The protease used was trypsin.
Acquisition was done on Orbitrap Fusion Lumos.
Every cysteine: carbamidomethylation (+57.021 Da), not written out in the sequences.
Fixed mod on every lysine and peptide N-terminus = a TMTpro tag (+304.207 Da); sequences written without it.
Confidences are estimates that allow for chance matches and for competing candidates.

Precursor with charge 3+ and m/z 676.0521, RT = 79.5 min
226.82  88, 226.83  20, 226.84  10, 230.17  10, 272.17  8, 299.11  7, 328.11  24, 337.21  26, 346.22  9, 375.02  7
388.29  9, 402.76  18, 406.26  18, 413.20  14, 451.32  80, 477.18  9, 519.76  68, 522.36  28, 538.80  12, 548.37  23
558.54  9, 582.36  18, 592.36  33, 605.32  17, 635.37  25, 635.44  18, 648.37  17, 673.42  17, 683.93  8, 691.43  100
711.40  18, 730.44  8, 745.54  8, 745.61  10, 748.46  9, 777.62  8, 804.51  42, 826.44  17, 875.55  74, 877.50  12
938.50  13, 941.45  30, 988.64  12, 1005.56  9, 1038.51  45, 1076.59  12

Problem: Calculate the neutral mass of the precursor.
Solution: Neutral mass = 3 × (m/z − 1.00728) = 2025.134 Da.

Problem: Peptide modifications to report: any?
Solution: No, there is none to report.

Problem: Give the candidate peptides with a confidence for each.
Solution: TTQLEQAWELAK [near certain]

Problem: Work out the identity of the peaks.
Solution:
mz,ion
451.32,y1
522.36,y2
635.44,y3
406.26,b1
635.37,b3
748.46,b4
877.50,b5
1005.56,b6
1076.59,b7
730.44,b4-H2O
Likely co-fragmented peptide: TVSVLALPNDEMK/3 at m/z 675.72, with y2 582.36, b3 592.36, b4 691.43, y3 711.40, b5 804.51, y4 826.44, b6 875.55, b7 988.64